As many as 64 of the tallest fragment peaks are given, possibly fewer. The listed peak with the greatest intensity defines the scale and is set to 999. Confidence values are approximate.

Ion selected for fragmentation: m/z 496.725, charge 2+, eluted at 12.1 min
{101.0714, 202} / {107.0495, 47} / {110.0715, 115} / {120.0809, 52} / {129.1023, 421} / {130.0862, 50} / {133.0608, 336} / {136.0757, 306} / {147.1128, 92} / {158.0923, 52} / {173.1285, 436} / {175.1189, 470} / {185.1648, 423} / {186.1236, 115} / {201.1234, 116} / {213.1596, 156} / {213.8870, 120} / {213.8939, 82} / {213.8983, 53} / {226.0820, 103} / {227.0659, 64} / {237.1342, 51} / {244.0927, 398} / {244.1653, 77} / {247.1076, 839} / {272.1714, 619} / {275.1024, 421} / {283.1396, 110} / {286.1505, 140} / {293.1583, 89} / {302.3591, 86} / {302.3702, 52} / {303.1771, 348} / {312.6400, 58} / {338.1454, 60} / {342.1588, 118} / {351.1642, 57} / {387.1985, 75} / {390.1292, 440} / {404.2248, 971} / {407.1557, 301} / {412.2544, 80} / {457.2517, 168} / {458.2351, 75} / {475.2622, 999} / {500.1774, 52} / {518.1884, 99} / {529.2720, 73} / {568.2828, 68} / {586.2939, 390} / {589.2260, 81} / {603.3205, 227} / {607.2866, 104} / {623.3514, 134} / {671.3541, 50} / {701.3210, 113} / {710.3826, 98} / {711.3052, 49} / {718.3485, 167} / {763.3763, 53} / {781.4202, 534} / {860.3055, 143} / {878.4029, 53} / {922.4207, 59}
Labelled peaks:
175.1189,y1+ +R
303.1771,y2+ +Q
404.2248,y3+ +T
475.2622,y4+ +A
603.3205,y5+ +Q
718.3485,y6+ +D
275.1024,b2+ +(pyro)-QY
390.1292,b3+ +D
518.1884,b4+ +Q
589.2260,b5+ +A
158.0923,y1-NH3+
286.1505,y2-NH3+
387.1985,y3-NH3+
457.2517,y4-H2O+
458.2351,y4-NH3+
586.2939,y5-NH3+
293.1583,y5-H2O++
701.3210,y6-NH3+
351.1642,y6-NH3++
500.1774,b4-H2O+
247.1076,a2+
244.0927,internal DQ
407.1557,internal YDQ
101.0714,Q immonium
136.0757,Y immonium
Peptide call: (pyro)-QYDQATQR 99%
Elemental formula: C41H61N13O16 | Calculated monoisotopic mass: 991.4359 Da
Another precursor seems to contribute: VIASPNPAPK (2+, m/z 497.29): y1+ 147.1128, b2+ 213.1596, y2+ 244.1653, y4+ 412.2544, y6+ 623.3514, y7+ 710.3826, y8+ 781.4202

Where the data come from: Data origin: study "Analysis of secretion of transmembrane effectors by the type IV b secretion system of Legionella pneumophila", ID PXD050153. The sample analysed here came from Legionella pneumophila. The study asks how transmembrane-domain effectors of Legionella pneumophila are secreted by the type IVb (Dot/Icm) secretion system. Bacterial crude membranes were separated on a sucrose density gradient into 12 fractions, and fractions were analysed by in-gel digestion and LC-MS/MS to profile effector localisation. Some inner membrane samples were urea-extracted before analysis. Digestion was done with trypsin. Tandem mass spectra were obtained on Q Exactive by means of HCD fragmentation.